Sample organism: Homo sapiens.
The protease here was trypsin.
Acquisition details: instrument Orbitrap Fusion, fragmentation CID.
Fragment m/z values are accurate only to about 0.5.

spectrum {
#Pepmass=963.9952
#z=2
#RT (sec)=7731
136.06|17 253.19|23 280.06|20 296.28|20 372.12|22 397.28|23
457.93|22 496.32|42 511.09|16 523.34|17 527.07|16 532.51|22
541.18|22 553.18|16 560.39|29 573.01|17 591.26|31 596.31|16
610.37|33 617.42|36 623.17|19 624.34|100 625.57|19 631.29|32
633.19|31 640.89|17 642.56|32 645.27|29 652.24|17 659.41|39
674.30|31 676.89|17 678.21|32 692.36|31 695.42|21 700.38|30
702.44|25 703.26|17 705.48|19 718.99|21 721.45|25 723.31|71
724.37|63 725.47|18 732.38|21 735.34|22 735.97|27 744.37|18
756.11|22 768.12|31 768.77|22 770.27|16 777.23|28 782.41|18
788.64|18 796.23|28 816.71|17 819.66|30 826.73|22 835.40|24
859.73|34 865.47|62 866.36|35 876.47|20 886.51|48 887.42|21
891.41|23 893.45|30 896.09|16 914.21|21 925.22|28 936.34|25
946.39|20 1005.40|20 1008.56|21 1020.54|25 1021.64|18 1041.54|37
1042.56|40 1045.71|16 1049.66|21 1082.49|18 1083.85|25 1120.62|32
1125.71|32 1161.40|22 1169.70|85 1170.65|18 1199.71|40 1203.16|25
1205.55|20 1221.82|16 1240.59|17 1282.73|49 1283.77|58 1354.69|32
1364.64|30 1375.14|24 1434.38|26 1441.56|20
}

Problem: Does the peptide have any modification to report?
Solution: None.

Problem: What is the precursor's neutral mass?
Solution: The neutral mass is 1925.976 Da, from (m/z − 1.00728) × 2.

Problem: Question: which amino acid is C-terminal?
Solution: It is phenylalanine (F).

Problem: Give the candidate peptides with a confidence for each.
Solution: LSPVVGAVYGPELYAASSF
Conf.: confident

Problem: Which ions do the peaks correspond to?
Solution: y2 253.19 | y6 645.27 | y8 887.42 | y10 1041.54 | b4 397.28 | b5 496.32 | b7 624.34 | b8 723.31 | b9 886.51 | b12 1169.70 | b13 1282.73 | b8-H2O 705.48 | a7 596.31 | a8 695.42 | immonium Y 136.06 | b12 isotope 1170.65

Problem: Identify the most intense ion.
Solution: mz=624.34; ion=b7; description=the first 7 residues (LSPVVGA), charge 1+

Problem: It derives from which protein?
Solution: RNA binding protein fox-1 homolog 2 (RBFOX2, O43251), residues 215 to 233.

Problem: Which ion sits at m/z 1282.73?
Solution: The peak at m/z 1282.73 comes from b13, that is, the first 13 residues (LSPVVGAVYGPEL), charge 1+.

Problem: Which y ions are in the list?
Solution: y2, y6, y8 and y10.